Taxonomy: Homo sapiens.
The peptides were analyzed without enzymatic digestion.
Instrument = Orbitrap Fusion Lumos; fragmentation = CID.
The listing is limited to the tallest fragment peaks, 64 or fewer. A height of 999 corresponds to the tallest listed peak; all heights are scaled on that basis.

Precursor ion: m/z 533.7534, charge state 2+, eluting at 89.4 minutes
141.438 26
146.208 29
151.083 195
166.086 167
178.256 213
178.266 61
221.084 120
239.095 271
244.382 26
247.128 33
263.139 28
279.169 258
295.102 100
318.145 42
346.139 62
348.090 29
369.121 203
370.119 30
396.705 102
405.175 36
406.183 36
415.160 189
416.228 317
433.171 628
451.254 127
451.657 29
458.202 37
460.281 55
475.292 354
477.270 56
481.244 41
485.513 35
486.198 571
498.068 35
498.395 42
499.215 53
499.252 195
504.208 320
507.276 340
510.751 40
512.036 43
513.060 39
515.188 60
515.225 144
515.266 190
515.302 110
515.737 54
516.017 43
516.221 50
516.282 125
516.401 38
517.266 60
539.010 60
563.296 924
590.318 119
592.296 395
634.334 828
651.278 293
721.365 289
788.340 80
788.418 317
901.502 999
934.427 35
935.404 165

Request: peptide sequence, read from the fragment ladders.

The precursor is at m/z 533.7534, its charge is 2+, and its neutral mass is 1065.492 Da.

y series from the C-terminal end, starting value H2O + H+ (19.018):
y2 279.169: +260.151 = possibly F + L/I
y3 416.228: +137.059 = H
y4 563.296: +147.068 = F
y5 634.334: +71.038 = A
y6 721.365: +87.031 = S
MH+ exceeds the last y ion by 345.13, corresponding to residues not identified by this step

In the b series, reading runs from the N-terminus and begins at a proton (1.007):
b ion 346.139: +345.132 = residues not identified by this step
b ion 433.171: +87.032 = S
b ion 504.208: +71.037 = A
b ion 651.278: +147.070 = F
b ion 788.340: +137.062 = H
b ion 935.404: +147.064 = F
Whole peptide (MH+, less water) minus the last b ion: 113.08 = L/I

What the steps support is (345.132 Da)SAFHFL; they leave the rest open. Any L could be I.

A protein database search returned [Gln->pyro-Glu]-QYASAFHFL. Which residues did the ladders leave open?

Gap 345.132 -> [Gln->pyro-Glu]-QYA (345.132)
The whole peptide comes to 1065.492 Da, against 1065.492 measured.

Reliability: 99%
Matched peaks:
279.169  y2 +FL
416.228  y3 +H
563.296  y4 +F
634.334  y5 +A
721.365  y6 +S
396.705  y7++ +A
346.139  b3 +[Gln->pyro-Glu]-QYA
433.171  b4 +S
504.208  b5 +A
651.278  b6 +F
788.340  b7 +H
935.404  b8 +F
415.160  b4-H2O
486.198  b5-H2O
318.145  a3
405.175  a4
Another precursor seems to contribute: VYLTDPVLF [z=2] - y1 166.086, b2 263.139, y4 475.292, b4 477.270, y5 590.318, b5 592.296, b7 788.418, b8 901.502